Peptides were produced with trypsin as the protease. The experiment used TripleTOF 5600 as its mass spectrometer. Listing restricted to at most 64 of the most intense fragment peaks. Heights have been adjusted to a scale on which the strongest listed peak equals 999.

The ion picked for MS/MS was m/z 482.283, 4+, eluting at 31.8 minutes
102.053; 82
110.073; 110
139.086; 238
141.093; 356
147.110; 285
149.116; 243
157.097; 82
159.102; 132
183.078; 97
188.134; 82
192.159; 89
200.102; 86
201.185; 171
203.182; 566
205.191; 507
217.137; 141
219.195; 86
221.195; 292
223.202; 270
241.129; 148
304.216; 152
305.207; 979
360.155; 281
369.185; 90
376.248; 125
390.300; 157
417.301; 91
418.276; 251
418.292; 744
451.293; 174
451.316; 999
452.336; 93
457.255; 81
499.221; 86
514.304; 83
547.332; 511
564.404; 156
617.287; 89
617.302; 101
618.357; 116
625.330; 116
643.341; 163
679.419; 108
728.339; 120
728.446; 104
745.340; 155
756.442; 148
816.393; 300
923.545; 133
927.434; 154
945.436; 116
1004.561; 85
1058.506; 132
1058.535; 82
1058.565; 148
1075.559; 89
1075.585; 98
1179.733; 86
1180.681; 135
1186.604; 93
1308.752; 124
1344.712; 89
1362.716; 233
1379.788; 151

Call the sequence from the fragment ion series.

The precursor ion at m/z 482.283 carries charge 4+, so its neutral mass is 1925.103 Da.

y series read C-terminus first; origin at water plus a proton (19.018):
y1 451.316: +432.298 = K(+304.21)
y2 564.404: +113.088 = L/I
y3 679.419: +115.015 = D
y5 923.545: +244.126 = possibly F + P, or L/I + M (order not shown)
y7 1180.681: +257.136 = possibly A + W, or R + T (order not shown)
y8 1308.752: +128.071 = Q
y9 1379.788: +71.036 = A
Difference between MH+ and the last y ion: 546.32 = possibly E + L/I, or N + Q, after taking off the terminal +304.21 (order not shown)

b series from the N-terminal end, starting value H+ (1.007):
b1 418.292: +417.285 = L/I with the terminal +304.21
b2 547.332: +129.040 = E
b ion 1362.716: +815.384 = an unread stretch
Gap between the last b ion and the whole peptide (MH+, less water): 545.38 = possibly K(+304.21) + L/I (order not shown)

That gives [iTRAQ8plex]-LEAQ[257.136][244.126]DLK[iTRAQ8plex]; these steps do not settle the rest. L = Leu or Ile.

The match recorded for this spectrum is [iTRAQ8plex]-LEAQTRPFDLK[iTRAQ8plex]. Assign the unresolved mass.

- TR: calculated 257.149, observed 257.136
- PF: calculated 244.121, observed 244.126
Whole peptide: calculated 1925.120 Da, measured 1925.103.

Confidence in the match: 99%
Peak labels:
451.32	y_1
564.40	y_2
679.42	y_3
923.55	y_5
1180.68	y_7
1308.75	y_8
1379.79	y_9
418.29	b_1
547.33	b_2
1362.72	b_9
1344.71	b_9-H2O
390.30	a_1
102.05	imm(E)
305.21	intact tag